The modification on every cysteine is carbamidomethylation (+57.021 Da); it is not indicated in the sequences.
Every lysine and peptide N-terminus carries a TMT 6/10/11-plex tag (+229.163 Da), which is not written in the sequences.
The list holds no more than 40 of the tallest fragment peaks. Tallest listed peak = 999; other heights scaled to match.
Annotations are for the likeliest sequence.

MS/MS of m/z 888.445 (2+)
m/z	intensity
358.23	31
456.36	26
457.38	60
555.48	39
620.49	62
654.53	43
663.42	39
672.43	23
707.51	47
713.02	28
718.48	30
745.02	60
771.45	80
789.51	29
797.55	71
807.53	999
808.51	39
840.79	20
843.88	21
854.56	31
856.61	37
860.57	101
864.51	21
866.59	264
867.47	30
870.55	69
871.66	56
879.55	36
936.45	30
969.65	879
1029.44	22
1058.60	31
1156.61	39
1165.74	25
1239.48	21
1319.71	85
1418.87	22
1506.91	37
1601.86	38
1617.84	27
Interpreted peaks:
m/z 358.23: b2
m/z 457.38: b3
m/z 620.49: b4
m/z 707.51: b5
m/z 789.51: y7-H2O
m/z 807.53: y7
m/z 808.51: y7 isotope
m/z 854.56: b6
m/z 879.55: parent-H2O++
m/z 969.65: b7
m/z 1156.61: y10
m/z 1165.74: b9
m/z 1319.71: y11
m/z 1418.87: y12
m/z 1601.86: b13
Hits: {"GAVYSFDPVGSYQ[Deamidated]R": 0.95}
Modified residues: deamidation on Q13; Molecular formula: C78[13C]4H119N18[15N]O25; Explained intensity: 66%; Taxon: Homo sapiens

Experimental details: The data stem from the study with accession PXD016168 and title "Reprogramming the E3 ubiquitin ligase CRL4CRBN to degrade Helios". The specimen is from Homo sapiens. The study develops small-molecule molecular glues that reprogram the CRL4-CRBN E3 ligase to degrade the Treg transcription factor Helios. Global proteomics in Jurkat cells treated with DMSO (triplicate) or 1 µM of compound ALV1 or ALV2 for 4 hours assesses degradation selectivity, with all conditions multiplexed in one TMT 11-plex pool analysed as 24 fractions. Sample details: run type: fraction series; strain: Jurkat; material: cells; health: T-cell acute lymphoblastic leukemia cell line; time: 4 hours; tmt channels: vehicle (DMSO) x3, ALV1 1 µM, ALV2 1 µM; fraction: 18. Proteins were cut into peptides with trypsin. Acquisition: CID on Orbitrap Fusion Lumos. Fragment masses are of low resolution, good to about 0.5 m/z.